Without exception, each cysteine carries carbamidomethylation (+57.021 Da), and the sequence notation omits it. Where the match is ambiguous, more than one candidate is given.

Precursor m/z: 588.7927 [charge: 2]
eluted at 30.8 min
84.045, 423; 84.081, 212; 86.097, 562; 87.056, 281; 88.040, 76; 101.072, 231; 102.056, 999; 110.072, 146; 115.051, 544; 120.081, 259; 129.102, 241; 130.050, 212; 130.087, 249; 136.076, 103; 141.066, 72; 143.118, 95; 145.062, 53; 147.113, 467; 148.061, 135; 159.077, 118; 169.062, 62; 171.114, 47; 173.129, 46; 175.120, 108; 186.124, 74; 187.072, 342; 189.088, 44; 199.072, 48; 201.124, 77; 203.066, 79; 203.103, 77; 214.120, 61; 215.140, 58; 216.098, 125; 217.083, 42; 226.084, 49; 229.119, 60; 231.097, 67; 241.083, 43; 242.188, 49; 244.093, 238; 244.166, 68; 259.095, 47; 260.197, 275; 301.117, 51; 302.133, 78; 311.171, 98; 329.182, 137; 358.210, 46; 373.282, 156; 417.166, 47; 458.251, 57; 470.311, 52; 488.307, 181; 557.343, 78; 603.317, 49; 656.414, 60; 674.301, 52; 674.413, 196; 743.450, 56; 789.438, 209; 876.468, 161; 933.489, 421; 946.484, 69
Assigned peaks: 102.056 (E immonium); 86.097 (L/I immonium); 115.051 (b(2)); 147.113 (y(1)); 84.045 (E-H2O immonium); 933.489 (y(9)); 187.072 (int GE); 87.056 (a(2)); 260.197 (y(2)); 130.087 (y(1)-NH3); 129.102 (y(1)-H2O); 244.093 (b(3)); 84.081 (K-NH3 immonium); 789.438 (y(7)); 674.413 (y(6)); 488.307 (y(4)); 876.468 (y(8)); 373.282 (y(3)); 216.098 (a(3)); 159.077 (int GE-CO); 203.066 (int SD); 302.133 (int DSV); 201.124 (int DL-CO); 88.040 (D immonium); 169.062 (int GE-H2O); 229.119 (int DL); 145.062 (int GS); 301.117 (b(4)); 242.188 (y(2)-H2O); 226.084 (b(3)-H2O)
Candidate sequences:
1. GGEGSDSVDLLK, firm, 99%
Formula: C48H81N13O21
Matched intensity: 71%
Precursor neutral mass: 1175.571 Da
Residues whose order the peaks leave open: S7-V8

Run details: Proteins were proteolysed with trypsin. Fragmentation | HCD.